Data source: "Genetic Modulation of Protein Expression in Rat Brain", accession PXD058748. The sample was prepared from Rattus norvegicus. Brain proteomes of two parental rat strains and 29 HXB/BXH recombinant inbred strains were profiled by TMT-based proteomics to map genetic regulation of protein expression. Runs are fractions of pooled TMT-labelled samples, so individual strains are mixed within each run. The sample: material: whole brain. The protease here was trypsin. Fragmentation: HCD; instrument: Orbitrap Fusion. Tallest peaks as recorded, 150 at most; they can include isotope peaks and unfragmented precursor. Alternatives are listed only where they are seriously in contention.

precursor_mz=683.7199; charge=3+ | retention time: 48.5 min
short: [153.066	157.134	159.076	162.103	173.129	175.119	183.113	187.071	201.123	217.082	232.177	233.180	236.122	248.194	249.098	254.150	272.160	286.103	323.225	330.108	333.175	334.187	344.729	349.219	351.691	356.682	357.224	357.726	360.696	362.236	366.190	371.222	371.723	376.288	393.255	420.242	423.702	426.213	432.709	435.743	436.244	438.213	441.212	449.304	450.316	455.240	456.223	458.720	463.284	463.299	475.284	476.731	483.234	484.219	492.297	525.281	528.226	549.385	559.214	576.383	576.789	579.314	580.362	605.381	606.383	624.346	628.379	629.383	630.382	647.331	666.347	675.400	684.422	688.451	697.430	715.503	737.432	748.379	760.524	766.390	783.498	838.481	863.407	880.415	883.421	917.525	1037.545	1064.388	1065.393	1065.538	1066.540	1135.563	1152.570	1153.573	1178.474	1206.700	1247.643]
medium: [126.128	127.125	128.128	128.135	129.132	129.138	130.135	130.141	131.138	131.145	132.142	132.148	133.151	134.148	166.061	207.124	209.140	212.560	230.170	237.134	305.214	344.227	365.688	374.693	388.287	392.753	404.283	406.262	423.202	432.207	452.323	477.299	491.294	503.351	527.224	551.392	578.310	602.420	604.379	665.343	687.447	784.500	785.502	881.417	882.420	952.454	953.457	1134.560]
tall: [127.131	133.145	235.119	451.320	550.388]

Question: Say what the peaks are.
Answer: {"126.13": "reporter ion", "127.13": "reporter ion", "127.13": "reporter ion", "128.13": "reporter ion", "128.14": "reporter ion", "129.13": "reporter ion", "129.14": "reporter ion", "130.14": "reporter ion", "130.14": "reporter ion", "131.14": "reporter ion", "131.15": "reporter ion", "132.14": "reporter ion", "132.15": "reporter ion", "133.15": "reporter ion", "133.15": "reporter ion", "134.15": "reporter ion", "159.08": "int(DA-CO)", "173.13": "int(LS-CO)", "183.11": "int(LS-H2O)", "187.07": "int(DA)", "201.12": "int(LS)", "207.12": "int(PH-CO)", "209.14": "int(HV-CO)", "217.08": "int(TD)", "235.12": "int(PH)", "236.12": "int(PH) M+1", "237.13": "int(HV)", "254.15": "int(ALS-H2O)", "272.16": "int(ALS)", "305.21": "intact tag", "334.19": "int(PHV)", "344.23": "y_3++", "344.73": "y_3++ M+1", "392.75": "y_4++", "393.26": "y_4++ M+1", "406.26": "b_1", "451.32": "y_1", "452.32": "y_1 M+1", "463.28": "b_2", "550.39": "y_2", "551.39": "y_2 M+1", "578.31": "b_3", "579.31": "b_3 M+1", "647.33": "b_4-H2O", "665.34": "b_4", "666.35": "b_4 M+1", "687.45": "y_3", "688.45": "y_3 M+1", "748.38": "b_5-H2O", "766.39": "b_5", "784.50": "y_4", "785.50": "y_4 M+1", "863.41": "b_6-H2O", "881.42": "b_6", "882.42": "b_6 M+1", "883.42": "b_6 M+2", "952.45": "b_7", "953.46": "b_7 M+1", "1037.55": "a_8", "1065.54": "b_8", "1066.54": "b_8 M+1", "1134.56": "b_9-H2O", "1135.56": "b_9-H2O M+1", "1152.57": "b_9", "1153.57": "b_9 M+1", "1247.64": "b_10-H2O"}

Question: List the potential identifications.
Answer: (+304.21)-TGDSTDALSLPHVK(+304.21) (near certain)

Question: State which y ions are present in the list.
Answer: y1, y2, y3 and y4.